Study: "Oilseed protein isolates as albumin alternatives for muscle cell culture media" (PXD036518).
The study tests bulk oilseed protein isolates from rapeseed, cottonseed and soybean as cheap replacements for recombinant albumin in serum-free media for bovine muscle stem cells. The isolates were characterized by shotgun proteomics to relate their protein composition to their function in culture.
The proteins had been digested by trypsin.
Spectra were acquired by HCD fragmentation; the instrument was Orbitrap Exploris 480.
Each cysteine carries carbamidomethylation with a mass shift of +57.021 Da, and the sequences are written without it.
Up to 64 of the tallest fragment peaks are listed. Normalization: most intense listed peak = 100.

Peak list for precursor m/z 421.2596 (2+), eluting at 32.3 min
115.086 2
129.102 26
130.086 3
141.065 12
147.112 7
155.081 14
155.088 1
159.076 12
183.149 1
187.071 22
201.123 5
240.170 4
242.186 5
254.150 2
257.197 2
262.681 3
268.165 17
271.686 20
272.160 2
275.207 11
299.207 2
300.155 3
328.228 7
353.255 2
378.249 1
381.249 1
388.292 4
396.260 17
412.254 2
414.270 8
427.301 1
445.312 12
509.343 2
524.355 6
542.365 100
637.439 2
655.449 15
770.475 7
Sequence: ADLPGLKK [favoured]; or ADIPGLKK [outside chance]
Precursor neutral mass: 840.505 Da
Annotation (best match):
147.112: y1
275.207: y2
388.292: y3
445.312: y4
542.365: y5
271.686: y5(2+)
655.449: y6
328.228: y6(2+)
770.475: y7
187.071: b2
300.155: b3
129.102: y1-18
130.086: y1-17
257.197: y2-18
427.301: y4-18
159.076: a2
272.160: a3
412.254: precursor-18(2+)
155.081: internal-PG
242.186: internal-LK
268.165: internal-LPG
299.207: internal-GLK
381.249: internal-LPGL
396.260: internal-PGLK